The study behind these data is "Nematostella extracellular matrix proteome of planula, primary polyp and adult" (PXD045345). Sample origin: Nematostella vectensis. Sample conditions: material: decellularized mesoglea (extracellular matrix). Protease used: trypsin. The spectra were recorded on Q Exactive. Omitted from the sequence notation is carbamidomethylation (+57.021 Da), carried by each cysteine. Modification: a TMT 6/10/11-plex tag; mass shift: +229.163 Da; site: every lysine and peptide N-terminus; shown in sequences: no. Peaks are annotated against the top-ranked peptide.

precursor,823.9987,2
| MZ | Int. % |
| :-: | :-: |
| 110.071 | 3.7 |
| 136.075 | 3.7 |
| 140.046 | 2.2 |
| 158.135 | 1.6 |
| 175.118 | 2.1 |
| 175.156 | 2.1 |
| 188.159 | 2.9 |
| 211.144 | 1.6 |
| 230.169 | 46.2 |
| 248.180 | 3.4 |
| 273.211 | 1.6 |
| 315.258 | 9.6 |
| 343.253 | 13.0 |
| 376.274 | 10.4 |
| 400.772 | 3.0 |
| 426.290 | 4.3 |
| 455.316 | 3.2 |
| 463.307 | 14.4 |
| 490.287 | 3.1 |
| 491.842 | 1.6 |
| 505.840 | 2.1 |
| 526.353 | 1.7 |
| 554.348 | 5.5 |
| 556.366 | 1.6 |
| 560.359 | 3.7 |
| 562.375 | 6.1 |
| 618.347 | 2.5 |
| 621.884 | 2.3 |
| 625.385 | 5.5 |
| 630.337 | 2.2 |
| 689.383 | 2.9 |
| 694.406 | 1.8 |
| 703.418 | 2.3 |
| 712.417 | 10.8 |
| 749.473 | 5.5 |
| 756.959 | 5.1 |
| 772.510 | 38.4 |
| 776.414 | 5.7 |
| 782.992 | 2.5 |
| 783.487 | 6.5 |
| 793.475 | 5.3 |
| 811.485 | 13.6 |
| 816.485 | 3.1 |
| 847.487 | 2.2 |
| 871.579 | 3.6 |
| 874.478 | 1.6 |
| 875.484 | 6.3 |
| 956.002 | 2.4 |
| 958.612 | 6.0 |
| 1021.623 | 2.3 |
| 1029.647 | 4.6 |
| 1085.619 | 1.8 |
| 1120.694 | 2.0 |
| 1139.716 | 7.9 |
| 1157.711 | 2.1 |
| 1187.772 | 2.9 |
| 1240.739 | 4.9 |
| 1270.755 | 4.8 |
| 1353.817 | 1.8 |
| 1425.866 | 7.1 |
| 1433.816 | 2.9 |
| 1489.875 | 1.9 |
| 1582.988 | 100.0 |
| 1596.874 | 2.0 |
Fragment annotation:
230.17	tag ion
315.26	a1
343.25	b1
376.27	y1
426.29	b2-CH4SO
463.31	y2
490.29	b2
554.35	b3-CH4SO
562.38	y3
618.35	b3
625.39	b4-CH4SO
689.38	b4
712.42	b5-CH4SO
772.51	y5
776.41	b5
811.49	b6-CH4SO
847.49	a6
871.58	y6
875.48	b6
958.61	y7
1021.62	b8-CH4SO
1029.65	y8
1085.62	b8
1120.69	b9-CH4SO
1157.71	y9
1240.74	y10-CH4SO
Possible sequences:
- LM(+15.99)QASVPLVSK, probability 99%
Modifications: oxidation on M2 | Formula: C68[13C]8H133N15[15N]2O20S | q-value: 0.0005 | Protein match: Peptidase S1 domain-containing protein (NEMVEDRAFT_v1g85362, A7RKX5) | Species: Nematostella vectensis | Observed mass: 1645.983 Da